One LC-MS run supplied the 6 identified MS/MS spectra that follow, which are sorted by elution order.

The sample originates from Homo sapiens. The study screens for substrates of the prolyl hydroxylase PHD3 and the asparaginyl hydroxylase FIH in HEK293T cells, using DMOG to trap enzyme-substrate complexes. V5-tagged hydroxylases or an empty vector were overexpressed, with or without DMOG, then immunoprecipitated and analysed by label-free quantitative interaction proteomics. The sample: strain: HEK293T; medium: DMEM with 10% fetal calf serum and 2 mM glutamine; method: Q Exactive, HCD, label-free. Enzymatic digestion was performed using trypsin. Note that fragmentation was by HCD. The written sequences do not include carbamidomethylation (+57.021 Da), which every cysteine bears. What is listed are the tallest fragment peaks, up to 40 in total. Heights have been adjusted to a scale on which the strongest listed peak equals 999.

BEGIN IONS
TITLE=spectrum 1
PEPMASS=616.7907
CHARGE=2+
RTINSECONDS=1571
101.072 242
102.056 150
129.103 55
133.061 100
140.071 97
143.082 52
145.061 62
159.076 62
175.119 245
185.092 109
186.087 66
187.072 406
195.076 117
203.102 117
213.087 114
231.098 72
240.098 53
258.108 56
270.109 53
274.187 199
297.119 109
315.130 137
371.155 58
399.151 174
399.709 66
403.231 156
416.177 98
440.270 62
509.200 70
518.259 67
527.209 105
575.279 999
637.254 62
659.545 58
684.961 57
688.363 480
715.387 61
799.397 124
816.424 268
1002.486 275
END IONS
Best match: ETGQ(deam)QIGDEVR
Confidence in the match: 0.99
Close rivals: none
Cleavages seen: 8 of 10
Residues whose order the peaks leave open: E1-T2, G3-Q4
Interpreted peaks: 575.279 y5, 688.363 y6, 187.072 int(GQ(deam)), 1002.486 y9, 816.424 y7, 175.119 y1, 101.072 imm(Q), 274.187 y2, 399.151 b4-H2O, 403.231 y3, 102.056 a1, 315.130 int(GQ(deam)Q), 799.397 y7-NH3, 203.102 a2, 213.087 b2-H2O, 527.209 b5-H2O, 416.177 int(TGQ(deam)Q), 231.098 b2, 518.259 y4, 399.709 y7-H2O(2+), 159.076 int(TG), 258.108 int(Q(deam)Q), 270.109 b3-H2O

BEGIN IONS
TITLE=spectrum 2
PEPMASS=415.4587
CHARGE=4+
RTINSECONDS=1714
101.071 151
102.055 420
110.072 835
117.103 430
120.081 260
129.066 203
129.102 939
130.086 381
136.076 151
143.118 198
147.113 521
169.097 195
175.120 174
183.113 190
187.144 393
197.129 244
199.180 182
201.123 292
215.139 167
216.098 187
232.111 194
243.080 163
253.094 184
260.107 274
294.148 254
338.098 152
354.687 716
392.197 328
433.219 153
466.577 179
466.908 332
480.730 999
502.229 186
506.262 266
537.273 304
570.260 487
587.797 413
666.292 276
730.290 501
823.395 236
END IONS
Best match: NEQLTLHDERFEK
Confidence in the match: 0.99
Close rivals: none
Cleavages seen: 6 of 12
Residues whose order the peaks leave open: N1-L4, E9-E12
Interpreted peaks: 480.730 y7(2+), 129.102 y1-H2O, 110.072 imm(H), 354.687 y5(2+), 147.113 y1, 102.055 imm(E), 587.797 y9(2+), 130.086 y1-NH3, 392.197 y9(3+), 537.273 y8(2+), 120.081 imm(F), 823.395 y6, 216.098 a2, 433.219 int(ERF), 101.071 imm(Q)

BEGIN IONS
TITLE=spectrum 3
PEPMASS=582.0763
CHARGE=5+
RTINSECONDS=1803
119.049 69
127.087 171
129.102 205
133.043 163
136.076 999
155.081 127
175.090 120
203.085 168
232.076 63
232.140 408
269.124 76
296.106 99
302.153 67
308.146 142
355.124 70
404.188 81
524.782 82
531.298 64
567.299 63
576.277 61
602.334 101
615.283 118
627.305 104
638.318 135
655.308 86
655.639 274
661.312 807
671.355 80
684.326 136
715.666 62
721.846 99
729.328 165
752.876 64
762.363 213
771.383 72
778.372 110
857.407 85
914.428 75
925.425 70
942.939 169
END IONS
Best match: TKAMVACYPGNGTGYVRHVDNPNGDGR
Confidence in the match: 0.99
Close rivals: none
Cleavages seen: 13 of 26
Residues whose order the peaks leave open: T1-V5, G12-T13, G14-H18, V19-D20, P22-N23, G24-D25, G26-R27
Interpreted peaks: 136.076 imm(Y), 661.312 y19(3+), 232.140 y2, 762.363 b7, 127.087 int(PG-CO), 942.939 y18(2+), 203.085 int(AM), 729.328 y7, 133.043 imm(C(cam)), 308.146 y6(2+), 155.081 int(PG), 175.090 int(AM-CO), 615.283 y6, 778.372 y14(2+), 602.334 b6, 655.308 b18(3+), 857.407 y16(2+), 404.188 y4, 269.124 int(PGN), 914.428 y17(2+), 925.425 b8, 302.153 int(AMV), 531.298 b5, 232.076 int(AC), 715.666 y20(3+)

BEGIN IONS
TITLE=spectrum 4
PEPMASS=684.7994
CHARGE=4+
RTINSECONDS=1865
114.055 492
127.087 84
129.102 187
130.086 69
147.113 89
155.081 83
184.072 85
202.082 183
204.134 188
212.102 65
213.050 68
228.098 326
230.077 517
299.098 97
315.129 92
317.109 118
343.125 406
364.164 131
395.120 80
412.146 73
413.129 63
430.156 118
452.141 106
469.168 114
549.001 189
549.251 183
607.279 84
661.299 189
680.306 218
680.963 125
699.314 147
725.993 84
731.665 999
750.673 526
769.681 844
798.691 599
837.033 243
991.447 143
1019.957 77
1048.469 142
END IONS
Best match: (ac)-ANDSGGPGGPSPSERDRQYCELCGK
Confidence in the match: 0.99
Close rivals: none
Cleavages seen: 13 of 24
Residues whose order the peaks leave open: P10-D16, R17-L22
Interpreted peaks: 731.665 y19(3+), 769.681 y21(3+), 798.691 y22(3+), 750.673 y20(3+), 230.077 int(ND), 114.055 b1, 343.125 b3, 228.098 b2, 837.033 y23(3+), 680.306 y17(3+), 661.299 y16(3+), 204.134 y2, 129.102 y1-H2O, 202.082 int(SGG), 699.314 y18(3+), 991.447 y16(2+), 1048.469 y18(2+), 364.164 y3, 430.156 b4, 317.109 int(NDS), 469.168 b5-H2O, 299.098 int(NDS-H2O), 315.129 a3, 147.113 y1, 184.072 int(SGG-H2O), 607.279 y9(2+), 127.087 int(GP-CO), 155.081 int(GP), 1019.957 y17(2+), 412.146 b4-H2O, 130.086 y1-NH3, 212.102 int(GGP), 413.129 b4-NH3

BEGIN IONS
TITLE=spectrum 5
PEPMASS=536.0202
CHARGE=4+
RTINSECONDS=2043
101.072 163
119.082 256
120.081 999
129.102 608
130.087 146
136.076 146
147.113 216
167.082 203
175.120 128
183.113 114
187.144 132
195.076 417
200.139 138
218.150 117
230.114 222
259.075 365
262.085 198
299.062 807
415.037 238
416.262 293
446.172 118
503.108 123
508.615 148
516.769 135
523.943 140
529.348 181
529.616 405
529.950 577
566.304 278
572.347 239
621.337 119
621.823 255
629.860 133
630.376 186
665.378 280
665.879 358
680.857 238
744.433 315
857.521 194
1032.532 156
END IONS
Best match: TCTTVAFTQVNSEDKGALAK
Confidence in the match: 0.90
Close rivals: none
Cleavages seen: 6 of 19
Residues whose order the peaks leave open: T1-C2, T3-F7, T8-Q9, N11-L18
Interpreted peaks: 120.081 imm(F), 129.102 y1-H2O, 566.304 y11(2+), 621.823 y12-NH3(2+), 680.857 y13(2+), 147.113 y1, 262.085 b2, 101.072 imm(Q), 1032.532 y10, 130.087 y1-NH3, 200.139 y2-H2O, 516.769 y10(2+), 446.172 b4-H2O, 218.150 y2

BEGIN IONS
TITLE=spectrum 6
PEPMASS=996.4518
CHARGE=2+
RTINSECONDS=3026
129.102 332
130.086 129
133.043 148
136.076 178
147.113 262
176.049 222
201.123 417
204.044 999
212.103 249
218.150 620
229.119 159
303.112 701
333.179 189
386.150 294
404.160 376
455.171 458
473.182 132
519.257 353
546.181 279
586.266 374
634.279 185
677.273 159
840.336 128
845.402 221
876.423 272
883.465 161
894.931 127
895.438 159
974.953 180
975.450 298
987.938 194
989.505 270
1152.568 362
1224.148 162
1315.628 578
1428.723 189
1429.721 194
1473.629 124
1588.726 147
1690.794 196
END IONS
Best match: (carb)-CVTCIYYLNKDWDAK
Confidence in the match: 0.99
Close rivals: none
Cleavages seen: 13 of 14
Residues whose order the peaks leave open: N9-K10
Interpreted peaks: 204.044 b1, 303.112 b2, 218.150 y2, 1315.628 y10, 201.123 y2-NH3, 404.160 b3, 1152.568 y9, 519.257 y4, 129.102 y1-H2O, 386.150 b3-H2O, 546.181 b4-H2O, 876.423 y7, 989.505 y8, 147.113 y1, 176.049 a1, 845.402 y13(2+), 987.938 p-NH3(2+), 1429.721 y11 M+1, 333.179 y3, 1428.723 y11, 634.279 y5, 136.076 imm(Y), 677.273 b5, 895.438 y14(2+) M+1, 133.043 imm(C(cam)), 1588.726 y12, 130.086 y1-NH3, 840.336 b6, 894.931 y14(2+)